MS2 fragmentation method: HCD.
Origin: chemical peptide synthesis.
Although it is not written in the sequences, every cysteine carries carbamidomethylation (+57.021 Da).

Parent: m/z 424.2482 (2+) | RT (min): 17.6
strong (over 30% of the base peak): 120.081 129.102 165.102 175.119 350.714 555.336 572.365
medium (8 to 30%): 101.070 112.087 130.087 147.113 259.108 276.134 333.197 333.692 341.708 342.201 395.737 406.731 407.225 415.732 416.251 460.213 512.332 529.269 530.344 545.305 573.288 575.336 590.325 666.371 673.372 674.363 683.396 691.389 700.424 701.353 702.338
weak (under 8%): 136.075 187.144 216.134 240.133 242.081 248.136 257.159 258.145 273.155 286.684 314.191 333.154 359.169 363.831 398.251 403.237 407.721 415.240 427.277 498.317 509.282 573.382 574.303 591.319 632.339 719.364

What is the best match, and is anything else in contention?
FQGALRR
Match confidence: strong, 85%

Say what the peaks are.
Imm-F at 120.081, y5-NH3 at 555.336, y1 at 175.119, y5 at 572.365, y6^2 at 350.714, b2 at 276.134, b6 at 673.372, precursor-NH3^2 at 415.732, y6-NH3 at 683.396, y6-NH3^2 at 342.201, Imm-R-NH3 at 112.087, b2-NH3 at 259.108, y6 at 700.424, Imm-Q at 101.070, y5^2 at 286.684, precursor-H2O^2 at 415.240, internal-GALR at 398.251, y4-NH3 at 498.317, y3-NH3 at 427.277, b3 at 333.154, y2-NH3 at 314.191, a2 at 248.136

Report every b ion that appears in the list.
b2, b3 and b6.

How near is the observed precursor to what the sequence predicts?
m/z (calc) = 424.2485; error = -0.7 ppm.